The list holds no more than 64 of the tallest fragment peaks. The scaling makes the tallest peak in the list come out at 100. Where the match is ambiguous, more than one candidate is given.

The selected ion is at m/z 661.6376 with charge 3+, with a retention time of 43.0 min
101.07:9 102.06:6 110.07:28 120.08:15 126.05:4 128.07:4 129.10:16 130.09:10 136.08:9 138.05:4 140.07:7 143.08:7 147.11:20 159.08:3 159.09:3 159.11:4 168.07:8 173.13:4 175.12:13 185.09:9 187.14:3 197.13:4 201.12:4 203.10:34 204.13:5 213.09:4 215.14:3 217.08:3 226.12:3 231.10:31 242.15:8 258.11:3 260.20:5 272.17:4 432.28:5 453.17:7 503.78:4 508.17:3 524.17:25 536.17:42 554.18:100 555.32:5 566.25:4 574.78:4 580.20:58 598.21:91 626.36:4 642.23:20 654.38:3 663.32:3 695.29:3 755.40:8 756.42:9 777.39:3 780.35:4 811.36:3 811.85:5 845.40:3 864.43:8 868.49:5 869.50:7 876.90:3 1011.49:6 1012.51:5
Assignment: TELQESM(+15.99)HFSETDATIK [99%]
PTMs: oxidation on M7
Error: -1.5 ppm
Matched intensity: 29%
Bond coverage: 9 of 16
Observed mass: 1981.891 Da
Fragment ions:
101.07  immonium Q
102.06  immonium E
110.07  immonium H
120.08  immonium F
129.10  y1-H2O
130.09  y1-NH3
147.11  y1
203.10  a2
213.09  b2-H2O
231.10  b2
260.20  y2
432.28  y4
574.78  y10²⁺
777.39  y7
811.36  y14-H2O²⁺
811.85  b14²⁺
864.43  y8
876.90  y15²⁺
1011.49  y9

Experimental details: In terms of species, the sample is from Drosophila melanogaster. Digestion was done with trypsin. Instrument: Q Exactive; fragmentation: HCD.